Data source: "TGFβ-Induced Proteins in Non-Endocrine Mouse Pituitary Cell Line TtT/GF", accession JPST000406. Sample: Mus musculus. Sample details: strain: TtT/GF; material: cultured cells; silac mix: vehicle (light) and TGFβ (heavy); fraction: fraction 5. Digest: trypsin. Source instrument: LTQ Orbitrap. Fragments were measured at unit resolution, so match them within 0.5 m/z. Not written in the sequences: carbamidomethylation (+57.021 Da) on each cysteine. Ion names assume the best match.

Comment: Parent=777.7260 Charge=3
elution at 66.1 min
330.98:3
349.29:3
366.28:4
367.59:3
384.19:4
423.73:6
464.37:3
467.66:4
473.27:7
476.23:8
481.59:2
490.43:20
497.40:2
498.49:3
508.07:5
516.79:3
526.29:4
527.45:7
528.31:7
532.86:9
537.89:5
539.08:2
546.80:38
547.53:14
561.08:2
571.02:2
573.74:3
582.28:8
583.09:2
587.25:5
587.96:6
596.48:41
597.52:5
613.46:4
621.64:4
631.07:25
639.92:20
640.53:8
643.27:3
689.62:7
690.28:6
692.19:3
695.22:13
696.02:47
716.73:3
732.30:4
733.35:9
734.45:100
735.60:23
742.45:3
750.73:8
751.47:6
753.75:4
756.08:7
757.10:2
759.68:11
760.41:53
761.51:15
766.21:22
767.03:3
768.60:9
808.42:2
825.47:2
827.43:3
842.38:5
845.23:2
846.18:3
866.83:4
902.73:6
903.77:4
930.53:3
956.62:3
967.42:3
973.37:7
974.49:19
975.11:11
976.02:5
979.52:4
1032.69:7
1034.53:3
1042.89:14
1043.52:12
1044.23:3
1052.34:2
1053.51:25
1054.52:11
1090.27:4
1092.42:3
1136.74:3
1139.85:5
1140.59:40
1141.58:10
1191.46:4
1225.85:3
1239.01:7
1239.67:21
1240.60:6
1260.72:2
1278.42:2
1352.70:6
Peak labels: {"y5": 643.27, "y7 +AL": 827.43, "y8 +E": 956.62, "y9 +P": 1053.51, "y10 +S": 1140.59, "y11 +V": 1239.67, "y12 +L": 1352.70, "y17(2+)": 974.49, "y18(2+) +H": 1042.89, "y18(3+)": 696.02, "b3 +FVH": 384.19, "b7": 842.38, "b8 +H": 979.52, "b8(2+)": 490.43, "b9(2+) +L": 546.80, "b10 +V": 1191.46, "b10(2+)": 596.48, "b11(2+) +S": 639.92, "b5-H2O": 582.28, "b11-H2O(2+)": 631.07, "b5-H2O 13C": 583.09, "y9 13C": 1054.52, "y10 13C": 1141.58, "y11 13C": 1240.60}
Peptide call: FVHSENQHLVSPEALDFLDK[Label:13C(6)]
Confidence: almost certain
PTMs: a heavy SILAC label on K20; Chemical formula: C99[13C]6H157N27O33; Monoisotopic mass: 2330.1638 Da; Mass error: -3.3 ppm; Cleavages seen: 10 of 19; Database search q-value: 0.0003; Precursor neutral mass: 2330.156 Da; Residues the ladder does not order: F1-V2, S4-Q7, A14-L15, D16-K20